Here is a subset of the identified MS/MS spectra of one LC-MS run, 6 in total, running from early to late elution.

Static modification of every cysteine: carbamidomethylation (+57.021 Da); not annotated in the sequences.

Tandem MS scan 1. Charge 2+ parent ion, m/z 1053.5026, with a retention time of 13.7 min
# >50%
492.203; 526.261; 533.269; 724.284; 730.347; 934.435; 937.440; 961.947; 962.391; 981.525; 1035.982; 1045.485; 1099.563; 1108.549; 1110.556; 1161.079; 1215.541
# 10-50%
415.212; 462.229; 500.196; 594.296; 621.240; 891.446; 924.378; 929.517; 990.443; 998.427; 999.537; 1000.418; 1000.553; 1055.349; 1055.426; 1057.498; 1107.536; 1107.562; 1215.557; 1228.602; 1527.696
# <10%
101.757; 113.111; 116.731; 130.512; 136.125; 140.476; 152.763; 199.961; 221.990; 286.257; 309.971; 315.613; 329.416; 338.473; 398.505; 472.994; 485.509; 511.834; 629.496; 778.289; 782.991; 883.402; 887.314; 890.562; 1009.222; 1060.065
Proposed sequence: ALTTSSSETEHASTAVAASER, probability 0.90
Error: +1.6 ppm; Matched intensity: 15%; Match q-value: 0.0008
Ions assigned:
462.23 y4
533.27 y5
891.45 y9
1099.56 y11
1228.60 y12
1215.56 b12
1527.70 y15-H2O

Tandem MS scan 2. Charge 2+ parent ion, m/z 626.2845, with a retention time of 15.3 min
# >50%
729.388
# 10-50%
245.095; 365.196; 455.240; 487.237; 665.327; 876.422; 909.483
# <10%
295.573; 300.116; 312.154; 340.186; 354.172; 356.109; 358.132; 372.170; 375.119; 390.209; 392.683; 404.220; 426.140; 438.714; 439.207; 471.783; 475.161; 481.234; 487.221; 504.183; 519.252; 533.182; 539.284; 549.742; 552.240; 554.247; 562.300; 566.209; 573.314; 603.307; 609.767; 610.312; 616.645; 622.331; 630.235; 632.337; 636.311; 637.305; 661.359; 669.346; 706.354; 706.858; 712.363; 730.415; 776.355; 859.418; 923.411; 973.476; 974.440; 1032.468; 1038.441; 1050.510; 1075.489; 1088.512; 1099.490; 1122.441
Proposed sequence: YDPM(+15.99)PLESQR, probability 0.99
Error: -4.5 ppm; Matched intensity: 56%; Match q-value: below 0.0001
Ions assigned:
390.21 y3
519.25 y4
632.34 y5
729.39 y6
365.20 y6++
876.42 y7
438.71 y7++
973.48 y8
487.24 y8++
1088.51 y9
712.36 y6-NH3
909.48 y8-CH4SO
455.24 y8-CH4SO++
245.10 int(PM(+15.99))
340.19 int(PLE)
487.22 int(M(+15.99)PLE)
Probable co-eluting peptide: LTDEEIEM(+15.99)TR, 2+, precursor 626.79. Ions: y4 552.24, y5 665.33, y7 923.41, y8 1038.44

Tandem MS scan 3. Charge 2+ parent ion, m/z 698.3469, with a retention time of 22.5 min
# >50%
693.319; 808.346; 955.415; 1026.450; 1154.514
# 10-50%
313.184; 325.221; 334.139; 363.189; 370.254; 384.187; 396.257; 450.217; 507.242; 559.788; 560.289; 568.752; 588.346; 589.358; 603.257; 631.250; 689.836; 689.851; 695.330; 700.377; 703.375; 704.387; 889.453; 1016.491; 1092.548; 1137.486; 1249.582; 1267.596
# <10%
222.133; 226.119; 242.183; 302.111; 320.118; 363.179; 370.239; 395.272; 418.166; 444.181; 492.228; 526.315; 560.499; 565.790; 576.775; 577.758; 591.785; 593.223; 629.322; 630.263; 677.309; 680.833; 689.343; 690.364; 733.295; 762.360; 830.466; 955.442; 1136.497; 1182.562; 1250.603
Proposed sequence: KLQAFDWGSSEK, probability 0.99
Error: -2.7 ppm; Matched intensity: 66%; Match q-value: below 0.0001
Ions assigned:
363.19 y3
450.22 y4
507.24 y5
693.32 y6
808.35 y7
955.42 y8
1026.45 y9
1154.51 y10
577.76 y10++
1267.60 y11
242.18 b2
370.24 b3
588.35 b5
703.38 b6
889.45 b7
1249.58 b11
1136.50 y10-H2O
1137.49 y10-NH3
568.75 y10-H2O++
1016.49 b9-NH3
689.34 p-H2O++
689.84 p-NH3++
302.11 int(DW)
313.18 int(LQA)
334.14 int(AFD)

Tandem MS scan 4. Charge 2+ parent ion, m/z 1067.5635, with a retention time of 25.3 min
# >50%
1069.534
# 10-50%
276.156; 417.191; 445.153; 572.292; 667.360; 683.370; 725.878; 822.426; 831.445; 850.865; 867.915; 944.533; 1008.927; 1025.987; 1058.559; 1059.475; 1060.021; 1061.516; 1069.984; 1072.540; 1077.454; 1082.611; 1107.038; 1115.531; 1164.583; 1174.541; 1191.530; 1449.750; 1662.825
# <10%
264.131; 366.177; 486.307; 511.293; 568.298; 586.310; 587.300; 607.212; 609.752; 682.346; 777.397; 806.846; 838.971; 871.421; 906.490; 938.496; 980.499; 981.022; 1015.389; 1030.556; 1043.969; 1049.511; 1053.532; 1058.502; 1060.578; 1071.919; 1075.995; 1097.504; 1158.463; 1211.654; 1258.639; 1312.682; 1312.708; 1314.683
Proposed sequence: ETIELVHTEPTNVAQLPSR, probability 0.90
Error: +2.7 ppm; Matched intensity: 20%; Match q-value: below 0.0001
Ions assigned:
1082.61 y10
1211.65 y11
1312.68 y12
1449.75 y13
831.45 y15++
586.31 b5
822.43 b7
1662.83 b15
980.50 b18++
568.30 b5-H2O
667.36 b6-H2O
1058.56 p-H2O++

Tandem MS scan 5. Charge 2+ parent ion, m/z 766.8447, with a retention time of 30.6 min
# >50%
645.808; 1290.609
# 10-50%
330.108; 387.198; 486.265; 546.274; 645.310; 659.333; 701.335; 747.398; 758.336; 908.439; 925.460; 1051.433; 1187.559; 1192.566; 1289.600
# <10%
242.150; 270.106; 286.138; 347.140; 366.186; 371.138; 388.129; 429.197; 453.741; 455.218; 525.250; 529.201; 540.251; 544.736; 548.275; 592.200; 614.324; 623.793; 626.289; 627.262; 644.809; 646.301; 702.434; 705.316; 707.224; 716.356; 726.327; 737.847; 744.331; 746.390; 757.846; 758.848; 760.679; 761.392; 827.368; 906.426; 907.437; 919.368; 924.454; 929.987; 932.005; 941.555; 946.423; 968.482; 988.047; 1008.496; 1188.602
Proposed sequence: QAM(+15.99)FDYFQVPDR, probability 0.99
Error: -1.1 ppm; Matched intensity: 17%; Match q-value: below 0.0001
Ions assigned:
387.20 y3
486.27 y4
614.32 y5
761.39 y6
924.45 y7
347.14 b3
919.37 b7
907.44 y7-NH3
330.11 b3-NH3
592.20 b5-NH3
758.34 p-NH3++
925.46 y7 iso1

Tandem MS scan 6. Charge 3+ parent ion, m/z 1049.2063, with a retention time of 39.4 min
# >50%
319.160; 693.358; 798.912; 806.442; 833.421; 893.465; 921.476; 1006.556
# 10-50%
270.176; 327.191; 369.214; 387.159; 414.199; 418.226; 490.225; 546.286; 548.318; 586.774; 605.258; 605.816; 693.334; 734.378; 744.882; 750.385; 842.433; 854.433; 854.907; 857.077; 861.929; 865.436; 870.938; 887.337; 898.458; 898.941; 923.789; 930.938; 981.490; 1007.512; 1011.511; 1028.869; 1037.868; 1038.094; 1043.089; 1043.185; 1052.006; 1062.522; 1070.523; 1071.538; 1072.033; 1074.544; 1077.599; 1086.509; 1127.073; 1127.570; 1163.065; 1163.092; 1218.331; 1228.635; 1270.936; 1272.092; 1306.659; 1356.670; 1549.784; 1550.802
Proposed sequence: ISSVQFHPGAQVVM(+15.99)VSGVDNAISLFQVDGK, probability 0.90
Error: +1.8 ppm; Matched intensity: 51%; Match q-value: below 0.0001
Ions assigned:
319.16 y3
418.23 y4
546.29 y5
693.36 y6
806.44 y7
893.47 y8
1006.56 y9
1077.60 y10
1306.66 y12
1549.78 y15
898.46 y17++
1011.51 y29+++
798.91 b15++
842.43 b16++
870.94 b17++
1070.52 b21++
1127.07 b22++
369.21 b4-H2O
1007.51 b10-NH3
833.42 b16-H2O++
861.93 b17-H2O++
1043.19 p-H2O+++
414.20 int(DNAI)
1127.57 b22++ iso1

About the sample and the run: Organism of origin: Mus musculus. Sample details: material: spleen macrophages; health: beta-thalassemia; genotype: Hbbth3/+ (heterozygous beta1/beta2 globin deletion). Peptides were generated by digestion with trypsin. The peptides were measured on timsTOF Pro 2.